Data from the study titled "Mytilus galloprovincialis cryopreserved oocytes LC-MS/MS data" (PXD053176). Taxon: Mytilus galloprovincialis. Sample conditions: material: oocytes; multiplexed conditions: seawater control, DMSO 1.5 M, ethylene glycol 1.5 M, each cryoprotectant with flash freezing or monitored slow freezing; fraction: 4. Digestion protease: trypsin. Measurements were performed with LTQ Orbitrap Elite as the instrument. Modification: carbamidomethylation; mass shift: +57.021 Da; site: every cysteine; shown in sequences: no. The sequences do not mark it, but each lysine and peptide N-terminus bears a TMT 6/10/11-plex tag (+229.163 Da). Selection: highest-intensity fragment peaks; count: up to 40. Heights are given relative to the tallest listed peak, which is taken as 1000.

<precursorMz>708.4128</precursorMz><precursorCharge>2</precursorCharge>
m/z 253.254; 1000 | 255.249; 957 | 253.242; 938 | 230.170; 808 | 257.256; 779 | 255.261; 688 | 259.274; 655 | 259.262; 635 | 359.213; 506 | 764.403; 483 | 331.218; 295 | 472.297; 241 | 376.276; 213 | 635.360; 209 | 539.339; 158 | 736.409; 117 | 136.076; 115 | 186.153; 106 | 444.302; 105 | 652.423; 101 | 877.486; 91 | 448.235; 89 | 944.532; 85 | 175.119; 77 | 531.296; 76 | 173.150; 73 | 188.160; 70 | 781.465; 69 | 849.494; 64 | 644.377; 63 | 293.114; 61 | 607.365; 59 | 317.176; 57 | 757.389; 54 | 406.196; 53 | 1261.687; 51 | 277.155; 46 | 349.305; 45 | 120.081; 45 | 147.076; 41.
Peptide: ELYELYK, high
Chemical formula: C62[13C]8H108N10[15N]2O18
Precursor error: -0.2 ppm
Bonds covered: 6 of 6
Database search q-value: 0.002
Protein: Innexin (inx, A0A8B6GFC8)
Protein positions: 794-800
Protein's organism: Mytilus galloprovincialis
Observed mass: 1414.811 Da
Order taken from the database: none
Marked peaks: imm(Y) (136.076); tag ion (230.170); a1+ (331.218); b1+ (359.213); y1+ (376.276); LYE internal (406.196); a2+ (444.302); b2+ (472.297); y2+ (539.339); a3+ (607.365); b3+ (635.360); y3+ (652.423); a4+ (736.409); b4+ (764.403); y4+ (781.465); a5+ (849.494); b5+ (877.486); y5+ (944.532)